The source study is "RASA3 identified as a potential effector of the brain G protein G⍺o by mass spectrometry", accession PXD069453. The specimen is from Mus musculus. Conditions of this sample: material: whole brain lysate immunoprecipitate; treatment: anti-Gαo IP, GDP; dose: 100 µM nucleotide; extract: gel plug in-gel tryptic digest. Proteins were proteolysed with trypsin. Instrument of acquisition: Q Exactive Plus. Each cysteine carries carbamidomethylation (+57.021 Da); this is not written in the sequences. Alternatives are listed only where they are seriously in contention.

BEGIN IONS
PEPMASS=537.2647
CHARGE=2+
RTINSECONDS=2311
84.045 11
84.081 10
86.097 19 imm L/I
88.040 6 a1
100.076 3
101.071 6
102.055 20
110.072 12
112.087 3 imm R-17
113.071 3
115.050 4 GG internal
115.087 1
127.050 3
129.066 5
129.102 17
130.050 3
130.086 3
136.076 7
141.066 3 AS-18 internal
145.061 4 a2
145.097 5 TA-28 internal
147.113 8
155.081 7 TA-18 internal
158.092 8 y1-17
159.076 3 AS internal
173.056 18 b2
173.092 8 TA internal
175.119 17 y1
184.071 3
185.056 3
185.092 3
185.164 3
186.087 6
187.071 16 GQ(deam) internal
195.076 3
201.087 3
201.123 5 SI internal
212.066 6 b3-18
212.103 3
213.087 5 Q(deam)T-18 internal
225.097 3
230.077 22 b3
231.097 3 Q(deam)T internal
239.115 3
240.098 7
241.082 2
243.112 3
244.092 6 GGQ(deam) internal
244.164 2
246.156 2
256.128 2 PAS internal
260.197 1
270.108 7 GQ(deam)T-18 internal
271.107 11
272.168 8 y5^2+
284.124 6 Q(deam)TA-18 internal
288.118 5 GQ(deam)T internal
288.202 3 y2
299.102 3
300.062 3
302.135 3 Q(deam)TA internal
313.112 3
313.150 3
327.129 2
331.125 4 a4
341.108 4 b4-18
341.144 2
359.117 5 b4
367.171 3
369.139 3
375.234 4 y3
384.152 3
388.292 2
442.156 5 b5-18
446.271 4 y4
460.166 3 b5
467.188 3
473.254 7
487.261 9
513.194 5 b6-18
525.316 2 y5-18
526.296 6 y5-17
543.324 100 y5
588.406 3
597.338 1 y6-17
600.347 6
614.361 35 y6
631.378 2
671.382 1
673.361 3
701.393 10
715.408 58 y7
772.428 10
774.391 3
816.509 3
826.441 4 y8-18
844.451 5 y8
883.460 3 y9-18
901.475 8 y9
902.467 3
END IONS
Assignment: DGGQ(deam)TAPASIR
Certainty: 99%
Calculated monoisotopic mass: 1072.5149 Da | Mass error: -0.1 ppm | Explained intensity: 64% | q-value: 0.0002 | Source protein: Gelsolin (Gsn, P13020) | Position in protein: 552-562 | Species: Mus musculus | Observed mass: 1072.515 Da